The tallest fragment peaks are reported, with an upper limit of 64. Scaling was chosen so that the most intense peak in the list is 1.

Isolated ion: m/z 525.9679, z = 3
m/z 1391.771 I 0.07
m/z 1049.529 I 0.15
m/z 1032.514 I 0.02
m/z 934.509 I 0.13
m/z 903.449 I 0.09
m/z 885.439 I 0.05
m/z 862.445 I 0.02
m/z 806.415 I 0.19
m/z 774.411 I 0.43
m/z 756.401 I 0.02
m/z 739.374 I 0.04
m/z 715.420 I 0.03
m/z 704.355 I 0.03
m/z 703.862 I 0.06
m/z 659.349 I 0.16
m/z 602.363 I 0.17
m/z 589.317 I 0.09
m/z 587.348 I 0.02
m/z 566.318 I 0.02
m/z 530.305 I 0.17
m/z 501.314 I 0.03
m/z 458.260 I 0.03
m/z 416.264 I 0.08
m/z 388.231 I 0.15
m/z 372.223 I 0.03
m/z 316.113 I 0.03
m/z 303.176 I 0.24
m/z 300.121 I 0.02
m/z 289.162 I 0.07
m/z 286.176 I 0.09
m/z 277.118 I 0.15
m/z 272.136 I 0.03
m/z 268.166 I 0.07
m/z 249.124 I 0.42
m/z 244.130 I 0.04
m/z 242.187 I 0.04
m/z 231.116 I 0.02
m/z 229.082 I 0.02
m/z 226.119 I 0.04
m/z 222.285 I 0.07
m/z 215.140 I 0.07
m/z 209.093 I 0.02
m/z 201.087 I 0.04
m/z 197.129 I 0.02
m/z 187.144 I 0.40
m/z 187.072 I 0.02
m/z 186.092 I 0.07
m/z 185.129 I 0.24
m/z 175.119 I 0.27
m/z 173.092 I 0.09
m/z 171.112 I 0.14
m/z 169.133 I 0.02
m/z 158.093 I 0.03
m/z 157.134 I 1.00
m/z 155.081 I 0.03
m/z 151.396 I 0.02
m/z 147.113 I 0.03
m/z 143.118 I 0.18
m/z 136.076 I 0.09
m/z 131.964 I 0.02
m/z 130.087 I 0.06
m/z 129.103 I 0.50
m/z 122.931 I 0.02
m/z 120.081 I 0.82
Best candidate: AITLKDKFENLGAR
Probability correct: 0.99
Not ruled out: nothing close
Elemental formula: C70H118N20O21 | Monoisotopic mass: 1574.8780 Da | Intensity explained: 68% | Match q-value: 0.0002 | Precursor neutral mass: 1574.882 Da | Order not shown by the fragments: A1-I2, G12-A13
Identified fragments:
m/z 120.08: immonium F
m/z 143.12: int. LG-CO
m/z 157.13: a2
m/z 158.09: y1-NH3
m/z 171.11: int. LG
m/z 175.12: y1
m/z 185.13: b2
m/z 187.14: int. IT-CO
m/z 197.13: int. IT-H2O
m/z 215.14: int. IT
m/z 242.19: int. LK
m/z 244.13: int. KD
m/z 249.12: int. FE-CO
m/z 268.17: b3-H2O
m/z 277.12: int. FE
m/z 286.18: b3
m/z 303.18: y3
m/z 372.22: int. KDK
m/z 416.26: y4
m/z 458.26: int. TLKD
m/z 530.31: y5
m/z 589.32: y10++
m/z 659.35: y6
m/z 806.42: y7
m/z 934.51: y8
m/z 1032.51: y9-NH3
m/z 1049.53: y9
m/z 1391.77: y12

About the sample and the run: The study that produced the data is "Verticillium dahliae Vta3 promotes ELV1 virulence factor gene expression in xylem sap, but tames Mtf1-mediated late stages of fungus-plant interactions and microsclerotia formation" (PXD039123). Taxon: Verticillium dahliae JR2. The sample: strain: JR2; material: mycelium; medium: potato dextrose medium; time: 5 days growth; extract: GFP-Trap pull-down eluate. Digestion was done with trypsin. The spectra were recorded on Q Exactive HF. Fragments with a clear isotope pattern were recalculated as singly charged ions.